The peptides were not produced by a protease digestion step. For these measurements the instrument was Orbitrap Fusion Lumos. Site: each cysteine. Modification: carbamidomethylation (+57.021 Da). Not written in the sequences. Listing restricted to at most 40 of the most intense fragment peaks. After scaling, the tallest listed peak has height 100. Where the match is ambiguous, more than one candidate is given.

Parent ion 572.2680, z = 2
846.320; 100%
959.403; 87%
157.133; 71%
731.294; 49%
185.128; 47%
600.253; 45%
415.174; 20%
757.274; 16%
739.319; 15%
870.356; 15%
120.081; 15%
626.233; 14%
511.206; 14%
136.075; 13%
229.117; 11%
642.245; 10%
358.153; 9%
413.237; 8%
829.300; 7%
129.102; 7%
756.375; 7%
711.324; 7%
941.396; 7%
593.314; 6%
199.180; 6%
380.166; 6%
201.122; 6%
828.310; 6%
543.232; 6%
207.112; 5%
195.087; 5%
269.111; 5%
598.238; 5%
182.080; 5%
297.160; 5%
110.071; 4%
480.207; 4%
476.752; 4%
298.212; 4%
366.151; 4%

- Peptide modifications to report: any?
  No reportable modification.

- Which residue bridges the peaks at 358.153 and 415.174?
  The distance between the peaks is 57.021, which fits the residue mass of glycine (G), 57.021.

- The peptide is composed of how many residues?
  It has 11 residues.

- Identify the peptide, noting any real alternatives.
  ALLDMGQGHMA, 0.99

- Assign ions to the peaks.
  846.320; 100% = y8
959.403; 87% = y9
157.133; 71% = a2
731.294; 49% = y7
185.128; 47% = b2
600.253; 45% = y6
415.174; 20% = y4
757.274; 16% = ?
739.319; 15% = ?
870.356; 15% = ?
120.081; 15% = ?
626.233; 14% = ?
511.206; 14% = ?
136.075; 13% = ?
229.117; 11% = int(LD)
642.245; 10% = ?
358.153; 9% = y3
413.237; 8% = b4
829.300; 7% = y8-17
129.102; 7% = ?
756.375; 7% = ?
711.324; 7% = ?
941.396; 7% = y9-18
593.314; 6% = ?
199.180; 6% = ?
380.166; 6% = int(GQGH)
201.122; 6% = int(LD-28)
828.310; 6% = y8-18
543.232; 6% = y5
207.112; 5% = ?
195.087; 5% = int(GH)
269.111; 5% = ?
598.238; 5% = ?
182.080; 5% = ?
297.160; 5% = ?
110.071; 4% = immonium H
480.207; 4% = y9^2+
476.752; 4% = ?
298.212; 4% = b3
366.151; 4% = y7^2+

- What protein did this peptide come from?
  Sialoadhesin (SIGLEC1, Q9BZZ2, Homo sapiens), residues 803 to 813.

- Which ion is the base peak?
  m/z 846.320 is labelled y8, which refers to the last 8 residues (DMGQGHMA), charge 1+.

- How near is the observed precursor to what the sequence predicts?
  Referenced to the computed m/z of 572.2679, the error is +0.2 ppm.

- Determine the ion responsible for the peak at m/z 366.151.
  The annotation at m/z 366.151 is y7^2+, which stands for the last 7 residues (MGQGHMA), charge 2+.